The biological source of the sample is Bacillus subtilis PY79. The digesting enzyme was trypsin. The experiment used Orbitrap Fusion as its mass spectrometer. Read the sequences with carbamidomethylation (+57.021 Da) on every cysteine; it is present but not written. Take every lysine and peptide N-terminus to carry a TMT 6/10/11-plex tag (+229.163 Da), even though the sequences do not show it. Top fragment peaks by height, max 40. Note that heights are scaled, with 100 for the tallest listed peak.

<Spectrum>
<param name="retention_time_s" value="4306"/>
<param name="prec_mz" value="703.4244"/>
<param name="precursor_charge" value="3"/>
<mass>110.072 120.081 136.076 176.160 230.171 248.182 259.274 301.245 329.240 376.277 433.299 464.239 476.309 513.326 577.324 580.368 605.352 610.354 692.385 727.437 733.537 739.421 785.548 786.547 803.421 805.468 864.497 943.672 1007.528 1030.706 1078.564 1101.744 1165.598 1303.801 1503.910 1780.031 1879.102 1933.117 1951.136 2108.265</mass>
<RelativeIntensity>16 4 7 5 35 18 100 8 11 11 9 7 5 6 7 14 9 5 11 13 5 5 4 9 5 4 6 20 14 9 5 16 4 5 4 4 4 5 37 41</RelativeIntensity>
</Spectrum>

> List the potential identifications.
VFESLSDASPLKK, 0.99

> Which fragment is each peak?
{"y1": 376.277, "y2": 733.537, "y4": 943.672, "y5": 1030.706, "y6": 1101.744, "y8": 1303.801, "y10": 1503.910, "y12": 1780.031, "b1": 329.240, "b2": 476.309, "b3": 605.352, "b4": 692.385, "b5": 805.468, "b7": 1007.528, "b8": 1078.564, "b9": 1165.598, "a1": 301.245, "precursor": 2108.265, "F immonium": 120.081, "tag ion": 230.171}

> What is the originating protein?
3-isopropylmalate dehydrogenase (leuB, P05645), residues 110 to 122.